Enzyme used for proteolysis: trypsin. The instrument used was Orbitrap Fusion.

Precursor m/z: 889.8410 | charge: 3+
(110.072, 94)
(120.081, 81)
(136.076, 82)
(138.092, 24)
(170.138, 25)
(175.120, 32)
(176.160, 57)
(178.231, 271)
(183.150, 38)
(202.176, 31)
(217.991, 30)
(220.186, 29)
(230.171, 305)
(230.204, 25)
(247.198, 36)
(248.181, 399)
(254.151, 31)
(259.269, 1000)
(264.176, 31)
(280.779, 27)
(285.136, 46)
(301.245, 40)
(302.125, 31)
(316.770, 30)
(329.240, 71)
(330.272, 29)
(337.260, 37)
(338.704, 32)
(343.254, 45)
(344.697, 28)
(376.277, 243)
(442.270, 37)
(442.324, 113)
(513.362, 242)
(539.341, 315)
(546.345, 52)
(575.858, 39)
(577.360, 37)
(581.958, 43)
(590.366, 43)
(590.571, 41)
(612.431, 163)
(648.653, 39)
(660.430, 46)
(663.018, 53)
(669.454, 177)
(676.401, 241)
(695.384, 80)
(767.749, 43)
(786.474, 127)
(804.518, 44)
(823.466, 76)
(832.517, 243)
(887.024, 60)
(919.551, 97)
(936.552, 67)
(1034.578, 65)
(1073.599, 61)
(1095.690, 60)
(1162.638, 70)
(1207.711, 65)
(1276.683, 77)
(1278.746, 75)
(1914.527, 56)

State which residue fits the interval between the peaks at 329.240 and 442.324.
The difference is 113.084, which corresponds to leucine or isoleucine (L/I), residue mass 113.084.

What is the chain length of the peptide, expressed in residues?
21 amino acid residues.

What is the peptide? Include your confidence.
[+229.1629]-VIAVGYSN[+0.9840]GANIAASLLFHYK[+229.1629]
Estimated confidence: near certain, 98%

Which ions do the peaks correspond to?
[(539.34, "y2"), (230.17, "tag ion"), (832.52, "b6"), (376.28, "y1"), (513.36, "b3"), (676.40, "y3"), (669.45, "b5"), (612.43, "b4"), (442.32, "b2"), (919.55, "b7"), (110.07, "H immonium"), (136.08, "Y immonium"), (120.08, "F immonium"), (1276.68, "b11"), (823.47, "y4"), (1278.75, "y9"), (329.24, "b1"), (1162.64, "b10"), (936.55, "y5"), (1034.58, "b8"), (1207.71, "y8"), (285.14, "FH internal"), (804.52, "a6"), (301.25, "a1"), (338.70, "y3²⁺")]

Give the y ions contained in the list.
y1, y2, y3, y4, y5, y8 and y9.